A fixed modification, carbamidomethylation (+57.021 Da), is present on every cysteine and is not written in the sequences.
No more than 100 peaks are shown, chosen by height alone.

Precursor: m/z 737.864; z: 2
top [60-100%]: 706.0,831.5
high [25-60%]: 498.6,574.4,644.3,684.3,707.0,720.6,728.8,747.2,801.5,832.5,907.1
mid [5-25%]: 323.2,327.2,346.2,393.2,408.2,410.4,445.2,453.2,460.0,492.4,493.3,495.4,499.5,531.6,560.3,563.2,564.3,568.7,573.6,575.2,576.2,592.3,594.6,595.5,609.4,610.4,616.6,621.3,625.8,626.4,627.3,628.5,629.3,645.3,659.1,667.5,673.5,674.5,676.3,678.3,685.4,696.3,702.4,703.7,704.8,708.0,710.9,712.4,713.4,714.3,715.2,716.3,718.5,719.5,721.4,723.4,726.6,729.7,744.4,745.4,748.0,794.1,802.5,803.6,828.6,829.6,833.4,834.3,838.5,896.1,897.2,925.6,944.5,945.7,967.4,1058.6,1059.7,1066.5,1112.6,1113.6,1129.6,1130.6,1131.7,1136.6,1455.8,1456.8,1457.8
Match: ASEENISPAMVAQK (almost certain)
PTMs: none | Bonds covered: 8 of 13 | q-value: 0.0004 | Protein's organism: Chlamydomonas reinhardtii | Observed mass: 1473.713 Da
Interpreted peaks: y3 346.2 | y4 445.2 | b6-NH3 627.3 | b6-NH3 isotope 628.5 | b6 644.3 | b6 isotope 645.3 | y12(2+) 659.1 | y13(2+) 702.4 | b7-NH3 714.3 | b7-NH3 isotope 715.2 | precursor-H2O(2+) 728.8 | y7 744.4 | y7 isotope 745.4 | y8 831.5 | y8 isotope 832.5 | y9 944.5 | y10 1058.6 | b11-NH3 1112.6 | b11-NH3 isotope 1113.6 | b11 1129.6

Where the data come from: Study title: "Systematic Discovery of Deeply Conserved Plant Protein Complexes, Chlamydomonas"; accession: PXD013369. Organism: Chlamydomonas reinhardtii. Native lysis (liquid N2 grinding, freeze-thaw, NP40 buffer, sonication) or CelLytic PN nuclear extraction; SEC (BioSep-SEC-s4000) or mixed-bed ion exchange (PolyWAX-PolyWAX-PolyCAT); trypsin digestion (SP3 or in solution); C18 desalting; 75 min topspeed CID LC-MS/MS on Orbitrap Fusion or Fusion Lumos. Recorded for this sample: run type: fraction series; strain: UTEX 2337 (cell wall-less); material: whole cells; extract: nuclear extract (CelLytic PN kit); method: size exclusion fractionation (BioSep-SEC-s4000), Orbitrap Fusion; fraction: 27. Protease used: trypsin. Fragments were measured at unit resolution, so match them within 0.5 m/z.